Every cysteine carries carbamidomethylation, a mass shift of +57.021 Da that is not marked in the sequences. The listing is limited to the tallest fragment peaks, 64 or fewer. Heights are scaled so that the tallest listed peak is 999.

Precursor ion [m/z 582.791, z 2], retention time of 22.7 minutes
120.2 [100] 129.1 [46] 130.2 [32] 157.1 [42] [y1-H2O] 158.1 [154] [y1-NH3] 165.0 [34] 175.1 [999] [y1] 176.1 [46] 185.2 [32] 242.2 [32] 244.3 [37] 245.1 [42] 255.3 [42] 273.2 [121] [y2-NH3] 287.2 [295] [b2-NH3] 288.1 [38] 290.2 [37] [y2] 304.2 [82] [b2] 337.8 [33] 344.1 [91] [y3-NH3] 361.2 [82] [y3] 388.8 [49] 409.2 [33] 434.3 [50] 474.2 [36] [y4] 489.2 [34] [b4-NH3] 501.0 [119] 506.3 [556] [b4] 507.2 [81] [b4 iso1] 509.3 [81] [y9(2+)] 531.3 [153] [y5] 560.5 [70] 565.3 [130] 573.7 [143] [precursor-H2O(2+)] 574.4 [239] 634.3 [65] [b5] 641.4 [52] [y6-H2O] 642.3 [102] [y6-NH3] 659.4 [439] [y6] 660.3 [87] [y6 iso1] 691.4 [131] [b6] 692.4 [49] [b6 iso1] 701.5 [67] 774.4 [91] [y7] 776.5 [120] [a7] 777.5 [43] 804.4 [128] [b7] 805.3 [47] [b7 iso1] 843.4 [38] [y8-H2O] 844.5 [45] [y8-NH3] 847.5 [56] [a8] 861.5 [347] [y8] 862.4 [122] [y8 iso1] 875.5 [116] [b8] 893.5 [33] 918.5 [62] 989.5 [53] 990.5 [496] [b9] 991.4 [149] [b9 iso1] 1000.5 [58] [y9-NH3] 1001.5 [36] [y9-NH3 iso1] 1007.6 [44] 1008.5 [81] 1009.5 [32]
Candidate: FRSDQGLADR (prob. 0.99)
Molecular formula: C48H77N17O17
Calculated mass: 1163.5683 Da
Matched intensity: 78%
Backbone bonds with an ion: 9 of 9
Protein: Valine--tRNA ligase (valS, I7G5N8)
Location: 751-760
Taxon: Mycolicibacterium smegmatis
Observed mass: 1163.567 Da
Residues whose order the peaks leave open: none

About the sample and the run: Source species: Mycolicibacterium smegmatis. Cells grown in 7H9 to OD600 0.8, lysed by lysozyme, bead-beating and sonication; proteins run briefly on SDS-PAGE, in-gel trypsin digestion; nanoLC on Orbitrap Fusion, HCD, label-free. Proteins were proteolysed with trypsin. Instrument of acquisition: Orbitrap Fusion. Low-resolution MS/MS; allow 0.5 m/z on fragment masses.